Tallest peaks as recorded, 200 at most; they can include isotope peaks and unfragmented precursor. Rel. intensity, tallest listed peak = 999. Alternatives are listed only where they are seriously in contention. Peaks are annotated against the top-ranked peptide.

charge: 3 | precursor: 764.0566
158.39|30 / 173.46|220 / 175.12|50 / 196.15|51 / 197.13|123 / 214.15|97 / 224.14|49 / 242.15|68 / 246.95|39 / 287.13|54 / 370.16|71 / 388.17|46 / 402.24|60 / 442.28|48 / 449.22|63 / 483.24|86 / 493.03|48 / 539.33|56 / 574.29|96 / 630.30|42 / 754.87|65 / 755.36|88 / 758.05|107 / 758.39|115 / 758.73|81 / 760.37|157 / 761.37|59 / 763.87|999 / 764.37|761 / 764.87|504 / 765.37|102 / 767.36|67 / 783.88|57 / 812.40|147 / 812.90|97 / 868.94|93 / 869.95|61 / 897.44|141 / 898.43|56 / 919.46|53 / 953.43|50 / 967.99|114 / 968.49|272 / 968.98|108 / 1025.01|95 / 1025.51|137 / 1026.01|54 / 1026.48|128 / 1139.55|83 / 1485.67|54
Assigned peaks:
y13^2+ 783.88
y14^2+ +G 812.40
y15^2+ +L 868.94
y16^2+ +T 919.46
y17^2+ +P 967.99
y18^2+ +N 1025.01
b2 +QI 242.15
b2-H2O 224.14
a2 214.15
precursor-H2O^3+ 758.05
precursor-H2O^3+ isotope 758.39
y14^2+ isotope 812.90
y18^2+ isotope 1025.51
y18^2+ 2nd isotope 1026.01
Sequence: QINPTLGSQEDFK(+58.01)DLLQSAK (0.30)

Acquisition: The sample analysed here came from Mus musculus. Proteins were digested with trypsin. Measurements were performed with Orbitrap Fusion as the instrument.